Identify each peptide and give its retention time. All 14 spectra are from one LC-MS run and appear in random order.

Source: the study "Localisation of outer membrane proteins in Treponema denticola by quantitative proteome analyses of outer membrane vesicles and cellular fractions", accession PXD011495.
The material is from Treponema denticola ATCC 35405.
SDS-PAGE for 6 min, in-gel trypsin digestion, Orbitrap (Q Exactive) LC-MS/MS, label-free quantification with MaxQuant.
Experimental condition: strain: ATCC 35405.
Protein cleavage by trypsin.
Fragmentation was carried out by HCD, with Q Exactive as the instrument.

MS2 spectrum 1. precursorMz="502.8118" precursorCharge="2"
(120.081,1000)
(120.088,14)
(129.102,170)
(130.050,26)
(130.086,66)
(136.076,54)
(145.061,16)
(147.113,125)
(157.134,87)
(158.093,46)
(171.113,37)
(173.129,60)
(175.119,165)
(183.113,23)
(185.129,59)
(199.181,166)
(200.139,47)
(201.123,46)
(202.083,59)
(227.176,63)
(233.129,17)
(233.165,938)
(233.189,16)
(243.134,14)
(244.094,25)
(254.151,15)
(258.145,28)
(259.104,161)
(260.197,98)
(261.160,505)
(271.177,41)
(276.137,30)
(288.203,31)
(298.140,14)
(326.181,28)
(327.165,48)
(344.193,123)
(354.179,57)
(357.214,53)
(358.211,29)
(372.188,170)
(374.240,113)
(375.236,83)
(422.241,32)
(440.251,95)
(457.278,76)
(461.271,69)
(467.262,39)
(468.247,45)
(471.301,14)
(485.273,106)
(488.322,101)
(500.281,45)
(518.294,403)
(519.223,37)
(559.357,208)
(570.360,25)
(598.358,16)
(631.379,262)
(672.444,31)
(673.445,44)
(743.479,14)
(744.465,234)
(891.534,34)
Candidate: LFLIGSNIK
Chance of being right: 0.99
Fragment ions:
  120.081 F immonium
  129.102 y1-H2O
  130.086 y1-NH3
  145.061 internal-GS
  147.113 y1
  171.113 internal-IG
  199.181 internal-LI-CO
  202.083 internal-SN
  227.176 internal-LI
  233.165 a2
  258.145 internal-IGS
  259.104 internal-GSN
  260.197 y2
  261.160 b2
  357.214 y3-NH3
  372.188 internal-IGSN
  374.240 b3
  461.271 y4
  500.281 y5-H2O
  518.294 y5
  631.379 b6
  744.465 y7
  891.534 y8
Elution time: 71.2 minutes

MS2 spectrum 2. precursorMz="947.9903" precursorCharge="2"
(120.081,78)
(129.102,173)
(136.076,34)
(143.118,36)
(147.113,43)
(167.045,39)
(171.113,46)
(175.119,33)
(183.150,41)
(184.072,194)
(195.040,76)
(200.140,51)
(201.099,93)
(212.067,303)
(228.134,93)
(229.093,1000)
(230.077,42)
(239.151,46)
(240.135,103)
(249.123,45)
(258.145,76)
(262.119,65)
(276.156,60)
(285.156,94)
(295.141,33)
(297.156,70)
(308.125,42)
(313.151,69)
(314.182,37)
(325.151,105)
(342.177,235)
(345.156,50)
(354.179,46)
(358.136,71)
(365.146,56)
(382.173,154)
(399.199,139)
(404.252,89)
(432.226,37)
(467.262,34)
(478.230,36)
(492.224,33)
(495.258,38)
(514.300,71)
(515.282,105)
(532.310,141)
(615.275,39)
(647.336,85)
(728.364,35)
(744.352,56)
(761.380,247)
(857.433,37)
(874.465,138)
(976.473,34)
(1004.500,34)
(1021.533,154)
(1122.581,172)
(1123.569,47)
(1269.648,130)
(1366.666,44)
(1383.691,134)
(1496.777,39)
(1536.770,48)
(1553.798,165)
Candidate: NNIGLNFTFINDQKEK
Chance of being right: 0.99
Fragment ions:
  120.081 F immonium
  129.102 y1-H2O
  143.118 internal-IG-CO
  147.113 y1
  171.113 internal-IG
  200.140 internal-NI-CO
  201.099 a2
  212.067 b2-NH3
  228.134 internal-NI
  229.093 b2
  230.077 internal-ND
  249.123 internal-FT
  258.145 y2-H2O
  262.119 internal-NF
  276.156 y2
  285.156 internal-NIG
  314.182 a3
  325.151 b3-NH3
  342.177 b3
  358.136 internal-NDQ
  382.173 b4-NH3
  399.199 b4
  404.252 y3
  432.226 internal-GLNF
  495.258 b5-NH3
  514.300 y4-H2O
  515.282 y4-NH3
  532.310 y4
  647.336 y5
  744.352 y6-NH3
  761.380 y6
  857.433 y7-NH3
  874.465 y7
  1021.533 y8
  1122.581 y9
  1269.648 y10
  1366.666 y11-NH3
  1383.691 y11
  1496.777 y12
  1536.770 y13-NH3
  1553.798 y13
Elution time: 69.2 minutes

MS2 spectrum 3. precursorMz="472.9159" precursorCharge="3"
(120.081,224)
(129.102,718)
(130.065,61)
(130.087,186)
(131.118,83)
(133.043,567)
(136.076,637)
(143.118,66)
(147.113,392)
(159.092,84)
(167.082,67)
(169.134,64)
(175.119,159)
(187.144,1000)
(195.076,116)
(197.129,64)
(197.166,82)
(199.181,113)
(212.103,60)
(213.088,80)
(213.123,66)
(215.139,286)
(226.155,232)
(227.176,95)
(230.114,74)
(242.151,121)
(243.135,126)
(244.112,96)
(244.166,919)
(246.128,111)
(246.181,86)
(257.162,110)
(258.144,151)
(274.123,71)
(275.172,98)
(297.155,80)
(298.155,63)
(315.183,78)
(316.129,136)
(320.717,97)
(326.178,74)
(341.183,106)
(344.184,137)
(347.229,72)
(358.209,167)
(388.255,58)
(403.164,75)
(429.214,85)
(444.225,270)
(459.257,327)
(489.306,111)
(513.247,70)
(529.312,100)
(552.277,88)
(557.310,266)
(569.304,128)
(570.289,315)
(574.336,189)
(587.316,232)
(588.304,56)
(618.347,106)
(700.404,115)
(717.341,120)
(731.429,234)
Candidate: KWELC[Carbamidomethyl]LQTNPK
Chance of being right: 0.99
Fragment ions:
  129.102 y1-H2O
  130.087 y1-NH3
  133.043 C(cam) immonium
  147.113 y1
  159.092 W immonium
  226.155 y2-H2O
  244.166 y2
  298.155 b2-NH3
  315.183 b2
  341.183 y3-NH3
  358.209 y3
  403.164 internal-ELC[Carbamidomethyl]
  429.214 internal-WEL
  444.225 b3
  459.257 y4
  529.312 a4
  557.310 b4
  569.304 y5-H2O
  570.289 y5-NH3
  587.316 y5
  700.404 y6
  717.341 b5
Looks chimeric with: TLLETLQK (2+), giving b2 215.139, y2 275.172, y3 388.255, y4 489.306, y5 618.347, y6 731.429
Elution time: 53.4 minutes

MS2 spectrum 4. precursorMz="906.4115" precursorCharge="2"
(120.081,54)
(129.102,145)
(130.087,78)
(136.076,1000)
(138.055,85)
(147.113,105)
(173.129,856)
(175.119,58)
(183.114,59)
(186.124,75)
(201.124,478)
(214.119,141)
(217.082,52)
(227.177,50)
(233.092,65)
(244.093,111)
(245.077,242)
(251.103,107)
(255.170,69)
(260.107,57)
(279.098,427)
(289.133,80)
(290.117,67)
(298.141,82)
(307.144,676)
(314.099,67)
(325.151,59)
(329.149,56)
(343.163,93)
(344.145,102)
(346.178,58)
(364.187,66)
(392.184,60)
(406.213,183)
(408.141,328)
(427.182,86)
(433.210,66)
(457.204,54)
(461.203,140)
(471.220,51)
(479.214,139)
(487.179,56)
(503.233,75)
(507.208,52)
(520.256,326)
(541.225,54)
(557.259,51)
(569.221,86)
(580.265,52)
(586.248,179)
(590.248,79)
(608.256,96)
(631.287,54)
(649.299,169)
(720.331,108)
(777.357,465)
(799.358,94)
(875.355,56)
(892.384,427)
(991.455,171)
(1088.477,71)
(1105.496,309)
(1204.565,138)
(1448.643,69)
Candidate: SLYDEVNVDGAENVC[Carbamidomethyl]K
Chance of being right: 0.99
Fragment ions:
  129.102 y1-H2O
  130.087 y1-NH3
  136.076 Y immonium
  147.113 y1
  173.129 a2
  183.114 b2-H2O
  186.124 internal-VN-CO
  201.124 b2
  214.119 internal-VN
  217.082 internal-DE-CO
  244.093 internal-EN
  245.077 internal-DE
  251.103 internal-YD-CO
  260.107 internal-VC[Carbamidomethyl]
  279.098 internal-YD
  289.133 y2-H2O
  290.117 y2-NH3
  307.144 y2
  325.151 internal-EVN-H2O
  329.149 internal-NVD
  343.163 internal-EVN
  344.145 internal-DEV
  346.178 b3-H2O
  364.187 b3
  392.184 internal-LYD
  406.213 y3
  408.141 internal-YDE
  461.203 b4-H2O
  479.214 b4
  503.233 y4-NH3
  507.208 internal-YDEV
  520.256 y4
  580.265 a5
  590.248 b5-H2O
  608.256 b5
  631.287 y5-H2O
  649.299 y5
  720.331 y6
  777.357 y7
  875.355 y8-NH3
  892.384 y8
  991.455 y9
  1088.477 y10-NH3
  1105.496 y10
  1204.565 y11
  1448.643 y13
Elution time: 59.9 minutes

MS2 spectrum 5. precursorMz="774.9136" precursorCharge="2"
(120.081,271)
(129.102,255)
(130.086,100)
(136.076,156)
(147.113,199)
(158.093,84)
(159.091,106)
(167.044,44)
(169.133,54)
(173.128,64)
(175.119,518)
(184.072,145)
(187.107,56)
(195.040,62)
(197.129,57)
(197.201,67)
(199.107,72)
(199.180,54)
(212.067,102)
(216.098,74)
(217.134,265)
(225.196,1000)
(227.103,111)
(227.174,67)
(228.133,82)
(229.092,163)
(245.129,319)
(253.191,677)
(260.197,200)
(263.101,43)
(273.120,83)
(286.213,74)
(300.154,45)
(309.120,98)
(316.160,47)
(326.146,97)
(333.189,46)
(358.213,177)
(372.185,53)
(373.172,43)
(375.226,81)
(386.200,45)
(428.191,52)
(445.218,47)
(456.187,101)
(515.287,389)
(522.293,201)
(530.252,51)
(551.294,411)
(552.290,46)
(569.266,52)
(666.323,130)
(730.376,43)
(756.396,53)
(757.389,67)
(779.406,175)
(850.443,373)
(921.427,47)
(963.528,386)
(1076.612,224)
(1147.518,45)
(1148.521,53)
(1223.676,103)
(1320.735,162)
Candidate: NNPFLLALDAFTGR
Chance of being right: 0.99
Fragment ions:
  120.081 F immonium
  158.093 y1-NH3
  175.119 y1
  212.067 b2-NH3
  229.092 b2
  300.154 internal-ALD
  309.120 b3-NH3
  316.160 y3-NH3
  326.146 b3
  333.189 y3
  358.213 internal-PFL
  456.187 b4-NH3
  551.294 y5
  666.323 y6
  779.406 y7
  850.443 y8
  963.528 y9
  1076.612 y10
  1223.676 y11
  1320.735 y12
Elution time: 82.2 minutes

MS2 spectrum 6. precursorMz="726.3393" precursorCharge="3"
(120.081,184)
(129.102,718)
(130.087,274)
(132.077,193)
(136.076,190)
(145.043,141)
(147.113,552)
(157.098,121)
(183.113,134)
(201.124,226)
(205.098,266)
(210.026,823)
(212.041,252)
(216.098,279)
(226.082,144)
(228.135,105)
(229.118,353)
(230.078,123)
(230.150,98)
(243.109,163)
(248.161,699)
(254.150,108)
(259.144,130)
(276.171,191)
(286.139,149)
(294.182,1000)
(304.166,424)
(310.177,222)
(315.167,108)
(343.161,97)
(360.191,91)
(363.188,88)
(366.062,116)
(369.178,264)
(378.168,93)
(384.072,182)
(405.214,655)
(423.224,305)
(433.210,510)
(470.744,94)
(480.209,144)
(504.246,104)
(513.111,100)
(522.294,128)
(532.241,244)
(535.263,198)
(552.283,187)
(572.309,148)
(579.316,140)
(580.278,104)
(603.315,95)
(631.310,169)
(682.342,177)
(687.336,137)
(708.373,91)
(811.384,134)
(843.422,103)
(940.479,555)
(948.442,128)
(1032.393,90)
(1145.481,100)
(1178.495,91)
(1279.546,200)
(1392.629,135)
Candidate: IDNQSGAVLTDDHEFTADTK
Chance of being right: 0.99
Fragment ions:
  120.081 F immonium
  129.102 y1-H2O
  130.087 y1-NH3
  147.113 y1
  201.124 a2
  216.098 internal-SGA
  228.135 internal-GAV
  229.118 b2
  230.150 y2-H2O
  248.161 y2
  315.167 a3
  343.161 b3
  363.188 y3
  378.168 internal-EFT
  532.241 y9++
  682.342 y6
  811.384 y7
  948.442 y8
  1178.495 y10
  1279.546 y11
  1392.629 y12
Elution time: 50.6 minutes

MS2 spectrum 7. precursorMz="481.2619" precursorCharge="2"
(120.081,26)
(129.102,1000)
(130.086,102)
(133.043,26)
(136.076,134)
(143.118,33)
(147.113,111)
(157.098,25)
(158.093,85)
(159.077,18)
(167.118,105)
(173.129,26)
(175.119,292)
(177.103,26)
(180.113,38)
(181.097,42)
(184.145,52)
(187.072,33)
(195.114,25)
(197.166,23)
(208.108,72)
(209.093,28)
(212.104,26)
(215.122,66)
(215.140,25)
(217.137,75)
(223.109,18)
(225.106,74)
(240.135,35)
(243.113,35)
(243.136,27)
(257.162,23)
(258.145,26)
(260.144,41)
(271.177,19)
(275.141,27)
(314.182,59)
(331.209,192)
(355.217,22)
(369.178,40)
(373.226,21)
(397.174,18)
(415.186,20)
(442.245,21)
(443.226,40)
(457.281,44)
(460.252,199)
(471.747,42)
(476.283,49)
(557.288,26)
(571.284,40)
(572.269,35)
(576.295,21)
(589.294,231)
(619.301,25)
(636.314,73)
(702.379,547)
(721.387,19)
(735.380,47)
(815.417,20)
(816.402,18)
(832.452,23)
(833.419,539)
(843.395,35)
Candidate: KMIEEGVR
Chance of being right: 0.99
Fragment ions:
  129.102 internal-GV-CO
  157.098 internal-GV
  158.093 y1-NH3
  159.077 internal-EG-CO
  175.119 y1
  187.072 internal-EG
  215.140 internal-IE-CO
  243.113 b2-NH3
  243.136 internal-IE
  257.162 y2-NH3
  260.144 b2
  314.182 y3-NH3
  331.209 y3
  355.217 b3-H2O
  373.226 b3
  415.186 internal-EEGV
  442.245 y4-H2O
  443.226 y4-NH3
  460.252 y4
  571.284 y5-H2O
  572.269 y5-NH3
  589.294 y5
  702.379 y6
  833.419 y7
Elution time: 26.9 minutes

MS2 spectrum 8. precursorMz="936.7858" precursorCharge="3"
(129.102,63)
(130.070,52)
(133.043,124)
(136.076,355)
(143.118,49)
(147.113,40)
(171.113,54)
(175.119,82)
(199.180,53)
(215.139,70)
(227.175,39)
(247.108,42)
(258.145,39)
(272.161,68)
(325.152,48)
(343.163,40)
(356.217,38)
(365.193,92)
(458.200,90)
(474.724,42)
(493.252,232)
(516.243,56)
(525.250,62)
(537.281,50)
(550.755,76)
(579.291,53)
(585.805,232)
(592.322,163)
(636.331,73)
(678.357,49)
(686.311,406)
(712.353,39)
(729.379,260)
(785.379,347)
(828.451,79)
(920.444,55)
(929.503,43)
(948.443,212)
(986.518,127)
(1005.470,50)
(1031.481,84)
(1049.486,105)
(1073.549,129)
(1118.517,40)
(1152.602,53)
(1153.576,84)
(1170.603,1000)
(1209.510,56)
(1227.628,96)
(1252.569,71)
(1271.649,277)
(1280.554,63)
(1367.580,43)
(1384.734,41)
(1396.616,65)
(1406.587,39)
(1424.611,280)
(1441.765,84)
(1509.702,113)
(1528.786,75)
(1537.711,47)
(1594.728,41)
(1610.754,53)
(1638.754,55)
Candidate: ERGDLDVYTC[Carbamidomethyl]ASGITPSGTVHVGNFR
Chance of being right: 0.98
Fragment ions:
  133.043 C(cam) immonium
  136.076 Y immonium
  143.118 internal-GI-CO
  171.113 internal-GI
  175.119 y1
  215.139 internal-IT
  258.145 internal-SGI
  272.161 internal-GIT
  343.163 internal-TPSG
  365.193 y6++
  458.200 b4
  474.724 b8++
  493.252 y4
  516.243 b9-H2O++
  525.250 b9++
  537.281 y10++
  579.291 internal-PSGTVH
  585.805 y11++
  592.322 y5
  636.331 y12++
  686.311 b6
  712.353 y6-NH3
  729.379 y6
  785.379 b7
  828.451 y7
  920.444 a8
  929.503 y8
  948.443 b8
  986.518 y9
  1031.481 b9-H2O
  1049.486 b9
  1073.549 y10
  1152.602 y11-H2O
  1153.576 y11-NH3
  1170.603 y11
  1252.569 a11
  1271.649 y12
  1280.554 b11
  1367.580 b12
  1384.734 y13
  1396.616 a13
  1424.611 b13
  1441.765 y14
  1528.786 y15
  1610.754 a15
  1638.754 b15
Elution time: 65.2 minutes

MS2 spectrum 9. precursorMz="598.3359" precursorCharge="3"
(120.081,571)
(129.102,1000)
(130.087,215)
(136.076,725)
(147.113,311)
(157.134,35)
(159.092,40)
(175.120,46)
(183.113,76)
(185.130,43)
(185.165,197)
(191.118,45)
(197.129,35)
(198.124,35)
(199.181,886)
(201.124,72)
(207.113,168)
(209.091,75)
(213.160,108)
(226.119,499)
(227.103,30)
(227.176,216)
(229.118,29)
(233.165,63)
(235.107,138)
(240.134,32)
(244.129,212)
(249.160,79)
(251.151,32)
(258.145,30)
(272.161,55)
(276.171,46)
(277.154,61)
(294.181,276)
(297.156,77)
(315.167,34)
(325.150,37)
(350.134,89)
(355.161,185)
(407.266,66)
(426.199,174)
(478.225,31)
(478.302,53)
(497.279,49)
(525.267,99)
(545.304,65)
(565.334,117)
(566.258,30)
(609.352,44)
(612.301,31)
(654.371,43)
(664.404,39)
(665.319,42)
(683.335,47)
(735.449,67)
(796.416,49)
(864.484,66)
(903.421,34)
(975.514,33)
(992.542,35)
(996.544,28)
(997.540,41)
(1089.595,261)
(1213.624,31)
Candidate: LLYADKPQEAVSALFK
Chance of being right: 0.99
Fragment ions:
  120.081 F immonium
  129.102 y1-H2O
  130.087 y1-NH3
  136.076 Y immonium
  147.113 y1
  157.134 internal-AL-CO
  185.130 internal-AL
  198.124 internal-PQ-CO
  199.181 a2
  207.113 internal-YA-CO
  226.119 internal-PQ
  227.176 b2
  235.107 internal-YA
  240.134 internal-AVS-H2O
  244.129 internal-DK
  258.145 internal-AVS
  272.161 internal-SAL
  276.171 y2-H2O
  277.154 y2-NH3
  294.181 y2
  315.167 internal-ADK
  350.134 internal-YAD
  355.161 internal-PQE
  407.266 y3
  426.199 internal-PQEA
  478.302 y4
  525.267 internal-PQEAV
  545.304 y10++
  565.334 y5
  609.352 y11++
  612.301 internal-PQEAVS
  664.404 y6
  864.484 y8
  975.514 y9-NH3
  992.542 y9
  1089.595 y10
Elution time: 75.1 minutes

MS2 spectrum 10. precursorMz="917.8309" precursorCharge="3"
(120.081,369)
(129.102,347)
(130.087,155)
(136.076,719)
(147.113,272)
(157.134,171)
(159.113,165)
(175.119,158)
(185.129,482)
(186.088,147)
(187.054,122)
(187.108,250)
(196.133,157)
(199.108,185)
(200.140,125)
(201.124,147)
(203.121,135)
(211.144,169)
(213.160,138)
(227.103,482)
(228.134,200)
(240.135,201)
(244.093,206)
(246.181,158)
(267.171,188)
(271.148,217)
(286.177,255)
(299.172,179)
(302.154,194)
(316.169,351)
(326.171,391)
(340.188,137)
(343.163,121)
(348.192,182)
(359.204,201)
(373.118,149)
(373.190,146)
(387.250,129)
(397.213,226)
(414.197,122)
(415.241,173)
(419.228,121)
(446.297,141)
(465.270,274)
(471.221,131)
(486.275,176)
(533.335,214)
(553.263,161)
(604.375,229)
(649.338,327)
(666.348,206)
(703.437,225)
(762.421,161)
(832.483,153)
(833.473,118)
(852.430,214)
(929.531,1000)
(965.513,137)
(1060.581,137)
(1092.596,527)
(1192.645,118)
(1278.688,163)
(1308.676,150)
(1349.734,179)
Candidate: LAMVAYLANLDQVASVYPEVASSIVK
Chance of being right: 0.99
Fragment ions:
  129.102 y1-H2O
  130.087 y1-NH3
  136.076 Y immonium
  147.113 y1
  157.134 a2
  185.129 b2
  186.088 internal-AN
  199.108 internal-PE-CO
  200.140 internal-NL-CO
  201.124 internal-SI
  213.160 internal-IV
  227.103 internal-PE
  228.134 internal-NL
  244.093 internal-DQ
  246.181 y2
  267.171 y5++
  299.172 internal-LAN
  302.154 internal-AMV
  316.169 b3
  326.171 internal-PEV
  343.163 internal-NLD
  348.192 internal-AYL
  373.190 internal-AMVA
  414.197 internal-ANLD
  415.241 b4
  419.228 internal-AYLA
  446.297 y4
  465.270 y9++
  471.221 internal-NLDQ
  486.275 b5
  533.335 y5
  604.375 y6
  649.338 b6
  703.437 y7
  762.421 b7
  832.483 y8
  833.473 b8
  929.531 y9
  1060.581 b10
  1092.596 y10
  1278.688 y12
  1349.734 y13
Looks chimeric with: SVVLMVLGDDITQGMNIIGAHIDSPR (3+), giving y1 175.119, b2 187.108, b3 286.177, y3 359.204, y8 852.430, y9 965.513, y11 1192.645
Elution time: 82.1 minutes

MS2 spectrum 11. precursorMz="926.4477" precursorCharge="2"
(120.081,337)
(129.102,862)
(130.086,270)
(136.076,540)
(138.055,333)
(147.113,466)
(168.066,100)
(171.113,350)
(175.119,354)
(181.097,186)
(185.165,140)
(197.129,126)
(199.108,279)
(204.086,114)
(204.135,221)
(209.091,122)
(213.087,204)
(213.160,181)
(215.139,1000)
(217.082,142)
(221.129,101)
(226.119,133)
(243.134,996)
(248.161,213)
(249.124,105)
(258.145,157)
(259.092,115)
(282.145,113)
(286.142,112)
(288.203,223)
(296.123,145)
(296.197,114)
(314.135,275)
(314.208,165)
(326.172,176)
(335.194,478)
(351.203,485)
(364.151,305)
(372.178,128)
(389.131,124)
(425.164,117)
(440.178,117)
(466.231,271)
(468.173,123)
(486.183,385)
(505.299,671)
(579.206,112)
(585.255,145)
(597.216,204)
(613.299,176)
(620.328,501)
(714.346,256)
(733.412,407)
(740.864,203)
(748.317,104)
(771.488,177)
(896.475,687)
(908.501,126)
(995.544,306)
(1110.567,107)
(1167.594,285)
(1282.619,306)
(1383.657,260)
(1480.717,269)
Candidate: LEEPTDGDVYIDGLSTK
Chance of being right: 0.99
Fragment ions:
  129.102 y1-H2O
  130.086 y1-NH3
  136.076 Y immonium
  147.113 y1
  171.113 internal-GL
  181.097 internal-PT-H2O
  199.108 internal-PT
  215.139 a2
  217.082 internal-TD
  243.134 b2
  248.161 y2
  258.145 internal-GLS
  259.092 internal-EE
  286.142 internal-IDG
  296.123 internal-PTD-H2O
  314.135 internal-PTD
  335.194 y3
  372.178 b3
  389.131 internal-TDGD
  486.183 internal-PTDGD
  505.299 y5
  585.255 internal-PTDGDV
  620.328 y6
  733.412 y7
  740.864 y14++
  896.475 y8
  995.544 y9
  1110.567 y10
  1167.594 y11
  1282.619 y12
  1383.657 y13
  1480.717 y14
Elution time: 67.3 minutes

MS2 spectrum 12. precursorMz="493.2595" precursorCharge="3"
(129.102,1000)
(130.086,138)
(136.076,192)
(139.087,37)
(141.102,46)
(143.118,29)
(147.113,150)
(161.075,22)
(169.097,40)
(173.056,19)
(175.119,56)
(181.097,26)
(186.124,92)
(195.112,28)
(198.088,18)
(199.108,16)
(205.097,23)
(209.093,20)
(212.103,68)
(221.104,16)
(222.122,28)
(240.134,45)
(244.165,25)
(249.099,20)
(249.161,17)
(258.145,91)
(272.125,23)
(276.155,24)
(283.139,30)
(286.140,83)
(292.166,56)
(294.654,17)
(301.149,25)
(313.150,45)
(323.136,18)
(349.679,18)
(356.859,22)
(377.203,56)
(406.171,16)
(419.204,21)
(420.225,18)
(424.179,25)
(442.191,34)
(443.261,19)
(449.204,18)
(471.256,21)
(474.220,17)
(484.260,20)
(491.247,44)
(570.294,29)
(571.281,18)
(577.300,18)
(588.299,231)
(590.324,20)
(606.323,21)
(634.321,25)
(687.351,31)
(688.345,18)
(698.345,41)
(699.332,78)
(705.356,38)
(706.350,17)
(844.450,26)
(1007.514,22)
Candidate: GKDGLYKQPNTEK
Chance of being right: 0.99
Fragment ions:
  129.102 y1-H2O
  130.086 y1-NH3
  136.076 Y immonium
  147.113 y1
  169.097 b2-NH3
  173.056 internal-DG
  186.124 b2
  212.103 internal-PN
  258.145 y2-H2O
  276.155 y2
  283.139 b3-H2O
  286.140 y5-NH3++
  292.166 internal-YK
  294.654 y5++
  301.149 b3
  313.150 internal-PNT
  349.679 y6-H2O++
  377.203 y3
  420.225 internal-YKQ
  442.191 internal-PNTE
  443.261 a5
  449.204 internal-DGLY
  471.256 b5
  474.220 y4-NH3
  491.247 y4
  570.294 y5-H2O
  588.299 y5
  606.323 a6
  634.321 b6
  698.345 y6-H2O
  699.332 y6-NH3
  844.450 y7
  1007.514 y8
Elution time: 22.6 minutes

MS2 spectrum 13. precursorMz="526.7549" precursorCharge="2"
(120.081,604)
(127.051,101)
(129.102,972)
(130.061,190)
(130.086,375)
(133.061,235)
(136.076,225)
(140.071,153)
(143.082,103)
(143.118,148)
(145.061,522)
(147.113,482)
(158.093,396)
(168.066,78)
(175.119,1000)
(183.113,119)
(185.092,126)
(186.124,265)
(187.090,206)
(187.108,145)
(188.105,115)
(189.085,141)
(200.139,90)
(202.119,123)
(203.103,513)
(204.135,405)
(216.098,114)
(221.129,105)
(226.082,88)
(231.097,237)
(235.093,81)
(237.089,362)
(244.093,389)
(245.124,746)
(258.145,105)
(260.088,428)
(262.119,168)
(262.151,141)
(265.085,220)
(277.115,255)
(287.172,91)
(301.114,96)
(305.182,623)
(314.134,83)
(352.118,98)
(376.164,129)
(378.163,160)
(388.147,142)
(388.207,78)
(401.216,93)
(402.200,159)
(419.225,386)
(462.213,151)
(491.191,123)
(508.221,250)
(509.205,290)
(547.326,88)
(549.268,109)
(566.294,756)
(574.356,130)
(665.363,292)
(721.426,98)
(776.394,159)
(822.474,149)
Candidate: SGDQVFNTGK
Chance of being right: 0.99
Fragment ions:
  120.081 F immonium
  127.051 b2-H2O
  129.102 y1-H2O
  130.086 y1-NH3
  145.061 b2
  147.113 y1
  186.124 y2-H2O
  187.108 y2-NH3
  204.135 y2
  260.088 b3
  287.172 y3-H2O
  301.114 internal-GDQ
  305.182 y3
  388.147 b4
  388.207 y7-H2O++
  401.216 y4-H2O
  402.200 y4-NH3
  419.225 y4
  549.268 y5-NH3
  566.294 y5
  665.363 y6
  776.394 y7-NH3
Elution time: 30.3 minutes

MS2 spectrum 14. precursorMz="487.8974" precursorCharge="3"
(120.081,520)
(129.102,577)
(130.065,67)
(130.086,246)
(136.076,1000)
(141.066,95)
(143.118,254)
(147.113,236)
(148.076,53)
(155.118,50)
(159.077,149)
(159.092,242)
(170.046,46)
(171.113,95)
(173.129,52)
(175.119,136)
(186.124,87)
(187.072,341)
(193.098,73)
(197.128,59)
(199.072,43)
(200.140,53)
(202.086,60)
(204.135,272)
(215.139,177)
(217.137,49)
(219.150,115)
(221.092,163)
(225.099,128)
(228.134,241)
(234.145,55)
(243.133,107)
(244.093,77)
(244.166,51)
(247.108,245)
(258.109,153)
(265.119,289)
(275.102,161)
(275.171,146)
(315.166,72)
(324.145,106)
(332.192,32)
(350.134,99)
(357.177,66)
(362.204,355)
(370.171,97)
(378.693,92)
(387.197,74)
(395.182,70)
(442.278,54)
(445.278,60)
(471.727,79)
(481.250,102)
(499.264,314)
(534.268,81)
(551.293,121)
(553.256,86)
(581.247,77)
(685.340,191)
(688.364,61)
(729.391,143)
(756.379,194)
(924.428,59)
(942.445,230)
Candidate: GGLEYGEAWHSAGK
Chance of being right: 0.99
Fragment ions:
  129.102 y1-H2O
  130.086 y1-NH3
  136.076 Y immonium
  141.066 internal-SA-H2O
  143.118 internal-GL-CO
  147.113 y1
  159.077 internal-SA
  159.092 W immonium
  171.113 internal-GL
  186.124 y2-H2O
  187.072 internal-GE
  193.098 internal-YG-CO
  200.140 a3
  204.135 y2
  215.139 internal-LE-CO
  221.092 internal-YG
  225.099 internal-HS
  228.134 b3
  243.133 internal-LE
  258.109 internal-GEA
  275.171 y3
  324.145 internal-WH
  350.134 internal-EYG
  357.177 b4
  362.204 y4
  378.693 y7++
  395.182 internal-AWH
  471.727 y9++
  481.250 y5-H2O
  499.264 y5
  553.256 y10++
  685.340 y6
  756.379 y7
  924.428 y9-H2O
  942.445 y9
Elution time: 43.7 minutes